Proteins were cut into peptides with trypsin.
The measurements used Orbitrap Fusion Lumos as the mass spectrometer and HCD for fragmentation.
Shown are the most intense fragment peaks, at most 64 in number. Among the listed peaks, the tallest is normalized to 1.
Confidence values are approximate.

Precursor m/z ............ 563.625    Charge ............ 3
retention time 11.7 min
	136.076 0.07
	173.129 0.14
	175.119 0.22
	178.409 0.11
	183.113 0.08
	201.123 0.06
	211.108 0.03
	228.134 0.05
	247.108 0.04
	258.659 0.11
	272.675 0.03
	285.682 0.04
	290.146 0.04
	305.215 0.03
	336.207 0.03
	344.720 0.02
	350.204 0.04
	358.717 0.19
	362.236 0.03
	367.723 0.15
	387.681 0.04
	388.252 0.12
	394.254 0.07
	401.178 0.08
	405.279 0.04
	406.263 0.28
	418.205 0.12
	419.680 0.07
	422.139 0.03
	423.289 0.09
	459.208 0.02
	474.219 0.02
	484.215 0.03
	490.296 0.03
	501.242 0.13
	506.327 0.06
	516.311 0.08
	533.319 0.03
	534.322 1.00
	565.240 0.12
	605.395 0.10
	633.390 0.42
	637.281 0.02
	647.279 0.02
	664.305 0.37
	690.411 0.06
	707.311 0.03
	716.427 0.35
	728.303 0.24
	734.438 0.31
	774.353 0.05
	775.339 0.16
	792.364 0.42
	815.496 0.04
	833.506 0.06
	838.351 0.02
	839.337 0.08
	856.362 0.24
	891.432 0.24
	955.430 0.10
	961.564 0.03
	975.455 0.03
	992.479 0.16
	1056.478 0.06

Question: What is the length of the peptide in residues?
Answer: 11 amino acid residues.

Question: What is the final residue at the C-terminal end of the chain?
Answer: That is arginine (R).

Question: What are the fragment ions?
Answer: {"175.12": "y1", "290.15": "y2", "418.21": "y3", "565.24": "y4", "728.30": "y5", "856.36": "y6", "955.43": "y7", "1056.48": "y8", "406.26": "b1", "534.32": "b2", "633.39": "b3", "734.44": "b4", "833.51": "b5", "961.56": "b6", "401.18": "y3-NH3", "501.24": "y4-CH4SO", "664.31": "y5-CH4SO", "792.36": "y6-CH4SO", "838.35": "y6-H2O", "839.34": "y6-NH3", "419.68": "y6-H2O(2+)", "891.43": "y7-CH4SO", "992.48": "y8-CH4SO", "516.31": "b2-H2O", "716.43": "b4-H2O", "815.50": "b5-H2O", "506.33": "a2", "605.40": "a3", "173.13": "VT-CO internal", "183.11": "VT-H2O internal", "201.12": "VT internal", "228.13": "QV internal", "136.08": "Imm-Y", "305.22": "tag ion"}

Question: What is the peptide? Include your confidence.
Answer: [TMTpro]-TQVTVQYM[Oxidation]QDR
Est. probability: 0.99

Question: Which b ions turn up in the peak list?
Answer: b1, b2, b3, b4, b5 and b6.

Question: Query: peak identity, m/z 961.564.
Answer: m/z 961.564 corresponds to b6, i.e. the first 6 residues (TQVTVQ), charge 1+.